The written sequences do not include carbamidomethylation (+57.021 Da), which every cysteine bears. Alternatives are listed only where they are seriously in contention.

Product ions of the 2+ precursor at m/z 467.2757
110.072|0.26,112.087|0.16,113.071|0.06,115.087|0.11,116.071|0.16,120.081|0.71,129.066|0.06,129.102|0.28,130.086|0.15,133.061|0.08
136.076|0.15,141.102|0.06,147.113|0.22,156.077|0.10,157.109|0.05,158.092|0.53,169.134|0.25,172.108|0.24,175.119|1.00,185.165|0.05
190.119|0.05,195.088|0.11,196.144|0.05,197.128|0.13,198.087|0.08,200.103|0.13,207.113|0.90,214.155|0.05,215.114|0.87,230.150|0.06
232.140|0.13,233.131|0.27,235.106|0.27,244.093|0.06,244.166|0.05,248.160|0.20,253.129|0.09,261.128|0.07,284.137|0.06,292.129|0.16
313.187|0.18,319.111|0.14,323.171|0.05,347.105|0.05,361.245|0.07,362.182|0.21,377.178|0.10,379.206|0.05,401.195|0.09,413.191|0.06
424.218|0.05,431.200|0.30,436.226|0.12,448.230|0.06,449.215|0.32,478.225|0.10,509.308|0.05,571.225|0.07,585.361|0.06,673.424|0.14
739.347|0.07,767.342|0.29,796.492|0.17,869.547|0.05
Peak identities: 147.113 -> y1 +K; 248.160 -> y2 +T; 361.245 -> y3 +I; 673.424 -> y6 +AQL; 261.128 -> b2 +M(+15.99)L; 129.102 -> y1-H2O; 130.086 -> y1-NH3; 230.150 -> y2-H2O; 585.361 -> y5-NH3; 197.128 -> b2-CH4SO; 509.308 -> b5-CH4SO; 233.131 -> a2
Hits:
#1 M(+15.99)LAQLITK - 90%
Modifications: oxidation on M1; Formula: C41H76N10O12S; Precursor mass error: +0.4 ppm; Bonds covered: 4 of 7; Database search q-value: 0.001; Observed mass: 932.537 Da; Order not shown by the fragments: M1-L2, A3-L5

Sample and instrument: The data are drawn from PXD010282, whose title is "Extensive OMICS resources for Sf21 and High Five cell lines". Species listed for the study: Spodoptera frugiperda and Trichoplusia ni. Sample details: strain: Sf21; material: cells; extract: tryptic peptides, high pH reversed-phase prefractionated; method: MaxQuant Andromeda peak list, HCD FTMS. The proteins were cleaved with trypsin. Multiply charged fragments may be listed at their singly charged m/z, since the data were charge-deconvoluted.